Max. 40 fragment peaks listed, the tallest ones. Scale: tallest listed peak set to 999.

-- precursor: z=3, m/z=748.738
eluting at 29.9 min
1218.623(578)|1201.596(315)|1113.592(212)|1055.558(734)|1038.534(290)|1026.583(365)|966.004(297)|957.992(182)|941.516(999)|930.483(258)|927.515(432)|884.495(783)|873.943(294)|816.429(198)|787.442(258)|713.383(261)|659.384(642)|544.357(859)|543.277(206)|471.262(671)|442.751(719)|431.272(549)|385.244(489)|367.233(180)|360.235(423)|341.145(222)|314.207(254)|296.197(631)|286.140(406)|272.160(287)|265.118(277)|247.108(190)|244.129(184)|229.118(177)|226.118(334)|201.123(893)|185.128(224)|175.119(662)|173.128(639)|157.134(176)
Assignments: 175.119 (y1), 360.235 (y3), 431.272 (y4), 544.357 (y5), 659.384 (y6), 787.442 (y7), 884.495 (y8), 442.751 (y8^2), 941.516 (y9), 471.262 (y9^2), 1055.558 (y10), 1218.623 (y11), 816.429 (y15^2), 873.943 (y16^2), 930.483 (y17^2), 966.004 (y18^2), 201.123 (b2), 314.207 (b3), 385.244 (b4), 927.515 (b9), 1026.583 (b10), 1038.534 (y10-NH3), 1201.596 (y11-NH3), 296.197 (b3-H2O), 367.233 (b4-H2O), 173.128 (a2), 157.134 (IA-CO internal), 185.128 (IA internal), 226.118 (PQ internal), 229.118 (ID internal), 244.129 (DK internal), 272.160 (SIA internal), 286.140 (DAV internal), 341.145 (PQD internal)
What it could be:
#1 LSIAIDKDAVYNGPQDLAGKR: firm
PTMs: none | Molecular formula: C98H162N28O32 | Theoretical neutral mass: 2243.1910 Da | Intensity explained: 92% | Backbone bonds with an ion: 16 of 20 | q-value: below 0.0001 | Organism: Aliivibrio salmonicida | Neutral mass: 2243.192 Da | Order not fixed by the main ion series: L1-S2, K7-A9, G19-K20

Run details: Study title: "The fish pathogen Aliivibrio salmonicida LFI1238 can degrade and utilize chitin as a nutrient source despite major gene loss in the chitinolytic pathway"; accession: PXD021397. Source species: Aliivibrio salmonicida LFI1238. Recorded for this sample: strain: LFI1238; medium: minimal medium with 1% beta-chitin as sole carbon source; time: mid-exponential phase. Enzymatic digestion was performed using trypsin. MS instrument: Q Exactive | fragmentation: HCD.